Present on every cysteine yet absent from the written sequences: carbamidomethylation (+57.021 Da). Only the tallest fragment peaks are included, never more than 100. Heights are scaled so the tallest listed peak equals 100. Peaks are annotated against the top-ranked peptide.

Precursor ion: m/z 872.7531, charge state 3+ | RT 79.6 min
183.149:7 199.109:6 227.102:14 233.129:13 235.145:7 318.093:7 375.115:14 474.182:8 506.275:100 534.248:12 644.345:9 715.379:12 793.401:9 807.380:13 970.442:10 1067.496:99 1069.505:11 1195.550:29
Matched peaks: 506.28 -> y4, 807.38 -> y6 +WD, 970.44 -> y7 +Y, 1067.50 -> y8 +P, 534.25 -> y8++, 1195.55 -> y10 +GA, 318.09 -> b3 +DSN(+0.98), 375.12 -> b4 +G, 474.18 -> b5 +V
Proposed peptide: DSN(+0.98)GVYVVPAFTGLGAPYWDPYAR
Confidence: 85%
Mods: deamidation on N3
Molecular formula: C123H170N28O36
Calculated mass: 2615.2333 Da
Mass error: +1.6 ppm
Share of listed intensity explained: 77%
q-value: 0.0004
Order not fixed by the main ion series: D1-N3, Y6-L14, G15-A16, W19-D20, P21-R24

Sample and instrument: Protein cleavage by trypsin. Mass spectrometer Q Exactive HF, fragmentation HCD.